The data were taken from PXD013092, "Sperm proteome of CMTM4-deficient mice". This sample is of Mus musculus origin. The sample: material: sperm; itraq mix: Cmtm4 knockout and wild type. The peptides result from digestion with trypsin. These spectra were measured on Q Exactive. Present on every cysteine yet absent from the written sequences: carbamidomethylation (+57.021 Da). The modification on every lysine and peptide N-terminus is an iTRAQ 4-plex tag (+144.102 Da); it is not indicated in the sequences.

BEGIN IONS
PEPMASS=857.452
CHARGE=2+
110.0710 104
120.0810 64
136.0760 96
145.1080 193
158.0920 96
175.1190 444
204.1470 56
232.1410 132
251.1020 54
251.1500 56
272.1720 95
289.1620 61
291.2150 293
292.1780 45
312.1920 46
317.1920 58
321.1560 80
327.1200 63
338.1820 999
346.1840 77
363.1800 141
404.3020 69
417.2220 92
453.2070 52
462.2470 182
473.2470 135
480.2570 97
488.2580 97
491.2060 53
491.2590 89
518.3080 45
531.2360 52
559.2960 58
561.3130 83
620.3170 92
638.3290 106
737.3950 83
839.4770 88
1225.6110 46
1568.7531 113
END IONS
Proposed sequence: STGTFVVSQPLN[Deamidated]YR (secure, 98%)
PTMs: deamidation on N12
Explained intensity: 56%
Protein: 4-trimethylaminobutyraldehyde dehydrogenase (Aldh9a1, Q9JLJ2)
Annotation: imm. F at 120.0810 | imm. Y at 136.0760 | tag ion at 145.1080 | y1-NH3 at 158.0920 | y1 at 175.1190 | a1 at 204.1470 | b1 at 232.1410 | y2-NH3 at 321.1560 | y2 at 338.1820 | y3 at 453.2070 | b4-H2O at 473.2470 | b4 at 491.2590 | b5-H2O at 620.3170 | b5 at 638.3290 | b6 at 737.3950